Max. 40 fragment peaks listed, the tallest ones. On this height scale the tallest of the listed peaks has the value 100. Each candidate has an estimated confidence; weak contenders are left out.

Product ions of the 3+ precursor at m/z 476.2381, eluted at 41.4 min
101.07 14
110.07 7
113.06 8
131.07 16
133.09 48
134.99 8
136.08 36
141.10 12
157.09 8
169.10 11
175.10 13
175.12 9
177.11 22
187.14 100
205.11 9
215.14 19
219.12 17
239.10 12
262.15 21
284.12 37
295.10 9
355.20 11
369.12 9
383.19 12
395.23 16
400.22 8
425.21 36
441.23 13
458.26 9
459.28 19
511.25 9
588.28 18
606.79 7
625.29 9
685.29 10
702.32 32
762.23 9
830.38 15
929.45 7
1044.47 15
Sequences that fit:
  TLPADVQNYYSR, 99%
Modifications: none; Precursor mass error: +2.5 ppm; Share of listed intensity explained: 61%; Protein: Protein SCAF11 (SCAF11, Q99590); Taxon: Homo sapiens; Observed mass: 1425.692 Da; Order not shown by the fragments: T1-L2, P3-A4
Ions assigned:
101.07: immonium Q
136.08: immonium Y
141.10: PA-CO internal
169.10: PA internal
175.12: y1
187.14: a2
215.14: b2
262.15: y2
284.12: PAD internal
383.19: PADV internal
425.21: y3
511.25: PADVQ internal
588.28: y4
606.79: y10++
625.29: PADVQN internal
685.29: y5-NH3
702.32: y5
830.38: y6
929.45: y7
1044.47: y8

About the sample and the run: The sample derives from Homo sapiens. Sample conditions: strain: U2OS; material: cells; extract: SUMO-modified peptides enriched; method: Q Exactive HF, fractionated; fraction: fraction 3. Proteins were cut into peptides with trypsin. Fragmentation was done with HCD.